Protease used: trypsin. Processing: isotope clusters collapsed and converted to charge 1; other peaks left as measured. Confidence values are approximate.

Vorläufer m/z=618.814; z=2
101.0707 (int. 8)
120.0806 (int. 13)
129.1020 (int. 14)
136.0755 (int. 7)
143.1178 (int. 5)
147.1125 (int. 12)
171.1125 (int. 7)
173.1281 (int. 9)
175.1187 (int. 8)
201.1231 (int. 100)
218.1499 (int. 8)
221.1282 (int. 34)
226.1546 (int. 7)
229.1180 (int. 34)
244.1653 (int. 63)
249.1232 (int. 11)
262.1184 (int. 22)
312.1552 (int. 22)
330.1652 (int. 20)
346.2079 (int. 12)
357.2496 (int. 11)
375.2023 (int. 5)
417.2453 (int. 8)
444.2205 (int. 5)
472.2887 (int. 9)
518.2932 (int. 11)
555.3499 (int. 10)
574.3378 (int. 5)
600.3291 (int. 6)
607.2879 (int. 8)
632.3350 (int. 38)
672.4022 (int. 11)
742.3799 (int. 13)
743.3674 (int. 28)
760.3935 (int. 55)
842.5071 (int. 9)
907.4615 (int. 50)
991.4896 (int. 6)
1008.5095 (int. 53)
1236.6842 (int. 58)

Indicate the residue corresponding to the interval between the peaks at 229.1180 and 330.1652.
The step is 101.0472; threonine (T) has residue mass 101.0477 and matches it.

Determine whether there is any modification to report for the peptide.
The answer is no.

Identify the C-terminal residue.
K, that is, lysine.

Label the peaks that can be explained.
- y1, 147.1125
- y2, 218.1499
- y4, 346.2079
- y5, 417.2453
- y6, 518.2932
- y7, 632.3350
- y8, 760.3935
- y9, 907.4615
- y10, 1008.5095
- b2, 229.1180
- b3, 330.1652
- y1-H2O, 129.1020
- y8-H2O, 742.3799
- y8-NH3, 743.3674
- y10-NH3, 991.4896
- b3-H2O, 312.1552
- a2, 201.1231
- internal-TF-CO, 221.1282
- internal-TF, 249.1232
- imm Q, 101.0707
- imm F, 120.0806

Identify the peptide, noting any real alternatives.
DITFQNTAGAAK (very strong, 99%)

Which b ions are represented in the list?
b2 and b3.

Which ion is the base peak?
Identity of m/z 201.1231: a2 - the first 2 residues (DI), charge 1+, minus CO.